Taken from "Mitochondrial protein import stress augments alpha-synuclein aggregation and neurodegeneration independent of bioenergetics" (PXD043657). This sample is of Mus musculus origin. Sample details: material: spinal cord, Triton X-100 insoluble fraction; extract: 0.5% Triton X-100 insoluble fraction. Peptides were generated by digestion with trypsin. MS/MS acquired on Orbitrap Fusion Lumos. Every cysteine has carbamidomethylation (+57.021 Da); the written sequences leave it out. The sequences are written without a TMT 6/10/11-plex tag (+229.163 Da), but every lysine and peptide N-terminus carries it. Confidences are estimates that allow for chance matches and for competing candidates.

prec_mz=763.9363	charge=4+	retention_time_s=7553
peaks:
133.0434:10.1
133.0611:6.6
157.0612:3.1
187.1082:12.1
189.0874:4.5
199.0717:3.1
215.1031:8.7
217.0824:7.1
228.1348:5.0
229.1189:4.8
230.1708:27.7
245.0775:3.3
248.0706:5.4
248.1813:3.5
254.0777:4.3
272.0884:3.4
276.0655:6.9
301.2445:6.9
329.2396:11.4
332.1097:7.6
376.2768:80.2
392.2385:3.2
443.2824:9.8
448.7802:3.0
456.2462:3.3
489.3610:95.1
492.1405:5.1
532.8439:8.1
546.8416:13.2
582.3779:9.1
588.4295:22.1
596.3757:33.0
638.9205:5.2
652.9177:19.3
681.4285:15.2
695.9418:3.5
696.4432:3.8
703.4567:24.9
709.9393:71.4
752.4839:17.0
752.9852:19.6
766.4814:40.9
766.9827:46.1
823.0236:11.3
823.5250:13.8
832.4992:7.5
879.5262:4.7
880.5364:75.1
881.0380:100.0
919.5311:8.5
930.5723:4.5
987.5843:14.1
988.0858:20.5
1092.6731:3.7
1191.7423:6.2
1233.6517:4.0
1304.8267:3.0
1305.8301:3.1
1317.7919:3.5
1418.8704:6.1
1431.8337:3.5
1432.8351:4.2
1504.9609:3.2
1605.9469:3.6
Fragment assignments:
133.0434: immonium C(cam)
187.1082: internal DV-CO
189.0874: internal SE-CO
199.0717: internal SE-H2O
215.1031: internal DV
217.0824: internal SE
228.1348: internal IGG
229.1189: internal LD
230.1708: cleaved tag
245.0775: internal ED
248.0706: internal CS
276.0655: internal DC
301.2445: a1
329.2396: b1
332.1097: internal SED
376.2768: y1
392.2385: b5 2+
443.2824: b2
448.7802: b6 2+
489.3610: y2
492.1405: internal DCSE
546.8416: b8 2+
588.4295: y3
596.3757: b9 2+
652.9177: b10 2+
681.4285: b11 2+
703.4567: y4
709.9393: b12 2+
766.4814: b13 2+
766.9827: b13 2+ isotope
823.0236: b14 2+
823.5250: b14 2+ isotope
832.4992: y5
879.5262: b6-NH3
880.5364: b15 2+
881.0380: b15 2+ isotope
919.5311: y6
987.5843: b17 2+
988.0858: b17 2+ isotope
1092.6731: b8
1191.7423: b9
1304.8267: b10
1305.8301: b10 isotope
1418.8704: b12
Peptide call: VNPSRLPVVIGGLLDVDCSEDVIK
Certainty: 99%
Calculated monoisotopic mass: 3051.7044 Da
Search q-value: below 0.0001
Neutral mass: 3051.716 Da
Order taken from the database: P3-R5, P7-V8, V16-D17